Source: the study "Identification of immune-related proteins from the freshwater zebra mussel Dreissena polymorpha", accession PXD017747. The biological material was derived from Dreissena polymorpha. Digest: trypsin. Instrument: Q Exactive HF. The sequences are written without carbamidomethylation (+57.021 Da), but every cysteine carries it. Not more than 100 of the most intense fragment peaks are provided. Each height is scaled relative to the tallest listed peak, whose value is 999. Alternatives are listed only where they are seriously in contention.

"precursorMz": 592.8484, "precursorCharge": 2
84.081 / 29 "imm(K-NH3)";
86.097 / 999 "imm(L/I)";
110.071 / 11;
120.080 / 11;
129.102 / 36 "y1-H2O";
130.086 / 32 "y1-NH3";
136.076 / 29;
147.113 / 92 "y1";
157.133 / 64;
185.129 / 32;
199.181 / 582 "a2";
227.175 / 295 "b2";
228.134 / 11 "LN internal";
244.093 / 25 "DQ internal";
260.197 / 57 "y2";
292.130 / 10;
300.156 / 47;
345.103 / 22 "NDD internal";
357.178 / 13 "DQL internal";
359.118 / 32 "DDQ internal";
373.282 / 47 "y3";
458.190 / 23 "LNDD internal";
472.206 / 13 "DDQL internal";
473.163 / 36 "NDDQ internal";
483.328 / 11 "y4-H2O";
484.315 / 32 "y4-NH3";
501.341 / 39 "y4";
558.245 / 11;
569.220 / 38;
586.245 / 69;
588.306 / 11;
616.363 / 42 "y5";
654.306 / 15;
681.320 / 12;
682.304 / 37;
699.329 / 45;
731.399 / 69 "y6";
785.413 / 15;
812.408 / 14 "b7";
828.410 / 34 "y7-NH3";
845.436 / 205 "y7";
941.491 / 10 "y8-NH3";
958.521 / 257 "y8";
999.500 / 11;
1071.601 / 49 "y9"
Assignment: ILLNDDQLLK
Est. probability: 99%
Modified residues: none
Elemental formula: C53H93N13O17
Precursor error: +0.9 ppm
Share of listed intensity explained: 87%
Bonds covered: 9 of 9
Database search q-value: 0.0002
Protein: F-actin-capping protein subunit alpha (DPMN_121042, A0A9D4GM09)
Location: 36-45
Measured neutral mass: 1183.682 Da
Stretches of unproven order: none